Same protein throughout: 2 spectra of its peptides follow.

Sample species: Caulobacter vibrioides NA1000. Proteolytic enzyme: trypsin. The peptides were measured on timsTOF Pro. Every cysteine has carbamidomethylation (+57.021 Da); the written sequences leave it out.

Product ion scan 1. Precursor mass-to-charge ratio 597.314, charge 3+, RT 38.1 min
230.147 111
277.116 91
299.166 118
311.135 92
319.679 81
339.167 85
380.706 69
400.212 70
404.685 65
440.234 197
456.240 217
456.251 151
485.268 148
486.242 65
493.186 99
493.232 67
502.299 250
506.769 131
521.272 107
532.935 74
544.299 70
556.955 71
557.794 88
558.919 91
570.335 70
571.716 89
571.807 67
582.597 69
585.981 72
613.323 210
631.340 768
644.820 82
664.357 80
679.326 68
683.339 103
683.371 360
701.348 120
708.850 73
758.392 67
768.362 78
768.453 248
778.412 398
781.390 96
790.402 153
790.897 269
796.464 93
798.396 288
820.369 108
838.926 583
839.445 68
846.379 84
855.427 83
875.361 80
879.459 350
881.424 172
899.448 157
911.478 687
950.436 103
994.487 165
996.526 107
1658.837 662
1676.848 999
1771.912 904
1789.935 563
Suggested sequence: LPTKENLDTFEQAVGK [99%]
Marked peaks: FE internal = 277.116, y7-H2O++ = 380.706, y8++ = 440.234, b8++ = 456.240, y5-NH3 = 485.268, y5 = 502.299, b9++ = 506.769, y6-H2O = 613.323, y6 = 631.340, b11++ = 644.820, b6 = 683.371, b12++ = 708.850, y7 = 778.412, y14-H2O++ = 781.390, y14++ = 790.402, y14++ isotope = 790.897, b7 = 796.464, y15++ = 838.926, y8 = 879.459, b8 = 911.478, y9 = 994.487, y15-H2O = 1658.837, y15 = 1676.848, p = 1789.935

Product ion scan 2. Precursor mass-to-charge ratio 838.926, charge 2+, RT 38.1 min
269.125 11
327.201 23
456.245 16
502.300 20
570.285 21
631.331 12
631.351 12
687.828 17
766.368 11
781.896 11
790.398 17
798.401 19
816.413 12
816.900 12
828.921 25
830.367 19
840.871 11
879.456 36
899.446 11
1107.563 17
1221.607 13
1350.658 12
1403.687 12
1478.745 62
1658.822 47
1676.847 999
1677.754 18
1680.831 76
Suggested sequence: PTKENLDTFEQAVGK [99%]
Marked peaks: b3 = 327.201, b4 = 456.245, y5 = 502.300, b5 = 570.285, y6 = 631.331, b12++ = 687.828, y14-NH3++ = 781.896, y14++ = 790.398, b7 = 798.401, y8 = 879.456, b8 = 899.446, y10 = 1107.563, y11 = 1221.607, y12 = 1350.658, y13 = 1478.745, p = 1676.847

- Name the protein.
  Lrp-family transcriptional regulator (CCNA_03281, A0A0H3CCW8).

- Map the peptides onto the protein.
  LPTKENLDTFEQAVGK (77-92), PTKENLDTFEQAVGK (78-92).

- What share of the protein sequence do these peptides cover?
  16 of 165 residues, which is 10%.